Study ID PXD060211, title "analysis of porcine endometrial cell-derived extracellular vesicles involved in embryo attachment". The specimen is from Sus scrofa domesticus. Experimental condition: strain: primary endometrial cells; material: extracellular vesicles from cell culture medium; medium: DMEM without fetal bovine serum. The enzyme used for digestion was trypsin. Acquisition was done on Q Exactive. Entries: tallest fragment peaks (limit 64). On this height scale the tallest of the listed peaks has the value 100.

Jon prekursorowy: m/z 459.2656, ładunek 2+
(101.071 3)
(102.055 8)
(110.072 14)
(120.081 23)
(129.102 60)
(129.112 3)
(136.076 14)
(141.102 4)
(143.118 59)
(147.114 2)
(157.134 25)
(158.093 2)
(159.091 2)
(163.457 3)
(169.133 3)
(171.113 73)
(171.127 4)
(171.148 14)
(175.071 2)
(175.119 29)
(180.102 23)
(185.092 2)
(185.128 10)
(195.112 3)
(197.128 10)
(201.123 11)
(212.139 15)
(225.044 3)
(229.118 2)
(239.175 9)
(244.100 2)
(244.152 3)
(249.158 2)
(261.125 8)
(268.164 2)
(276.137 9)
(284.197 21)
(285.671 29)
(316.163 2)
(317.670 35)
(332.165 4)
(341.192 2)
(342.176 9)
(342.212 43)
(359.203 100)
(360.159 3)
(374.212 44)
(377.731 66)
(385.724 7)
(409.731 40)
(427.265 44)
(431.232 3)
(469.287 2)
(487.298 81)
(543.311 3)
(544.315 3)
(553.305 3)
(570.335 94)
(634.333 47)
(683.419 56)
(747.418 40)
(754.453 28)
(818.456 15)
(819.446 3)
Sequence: VALM[Oxidation]KPSR (99%)
Mods: oxidation on M4
Formula: C39H72N12O11S
Theoretical neutral mass: 916.5164 Da
Bond coverage: 6 of 7
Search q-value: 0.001
Residues the ladder does not order: P6-S7
Ion assignments:
175.119 y1
359.203 y3
487.298 y4
244.152 y4++
634.333 y5
317.670 y5++
747.418 y6
374.212 y6++
818.456 y7
409.731 y7++
171.113 b2
284.197 b3
431.232 b4
158.093 y1-NH3
341.192 y3-H2O
342.176 y3-NH3
469.287 y4-H2O
570.335 y5-CH4SO
285.671 y5-CH4SO++
683.419 y6-CH4SO
342.212 y6-CH4SO++
754.453 y7-CH4SO
377.731 y7-CH4SO++
143.118 a2
427.265 precursor-CH4SO++
157.134 int AL-CO
185.092 int PS
185.128 int AL
261.125 int LM[Oxidation]
276.137 int M[Oxidation]K
332.165 int ALM[Oxidation]
129.112 imm R